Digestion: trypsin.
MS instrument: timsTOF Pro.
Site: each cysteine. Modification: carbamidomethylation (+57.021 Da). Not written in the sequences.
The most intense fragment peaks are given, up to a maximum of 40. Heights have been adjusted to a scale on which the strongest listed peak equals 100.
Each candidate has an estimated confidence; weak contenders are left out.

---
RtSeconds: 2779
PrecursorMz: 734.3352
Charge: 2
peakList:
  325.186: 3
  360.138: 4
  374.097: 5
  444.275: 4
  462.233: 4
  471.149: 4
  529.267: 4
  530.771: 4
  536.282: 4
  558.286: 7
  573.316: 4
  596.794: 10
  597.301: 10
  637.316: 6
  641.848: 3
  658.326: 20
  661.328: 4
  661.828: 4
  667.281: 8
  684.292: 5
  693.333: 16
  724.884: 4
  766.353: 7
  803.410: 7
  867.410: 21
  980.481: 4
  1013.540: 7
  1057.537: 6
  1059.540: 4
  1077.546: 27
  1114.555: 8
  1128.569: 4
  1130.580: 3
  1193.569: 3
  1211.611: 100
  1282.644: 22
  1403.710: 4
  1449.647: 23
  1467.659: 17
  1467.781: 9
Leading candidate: QM[Oxidation]DPLTEELM[Oxidation]TK, secure
Modifications: oxidation on M2 and oxidation on M10; Molecular formula: C60H102N14O24S2; Matched intensity: 36%; Order taken from the database: Q1-M2, E8-K12
Assigned peaks:
360.138 → int TEE
374.097 → b3-NH3
471.149 → b4-NH3
530.771 → y9-NH3++
573.316 → y5-CH4SO
596.794 → y10++
597.301 → y10++ M+1
637.316 → y5
684.292 → b6-H2O
766.353 → y6
803.410 → y7-CH4SO
867.410 → y7
980.481 → y8
1013.540 → y9-CH4SO
1059.540 → y9-H2O
1077.546 → y9
1128.569 → y10-CH4SO
1467.659 → p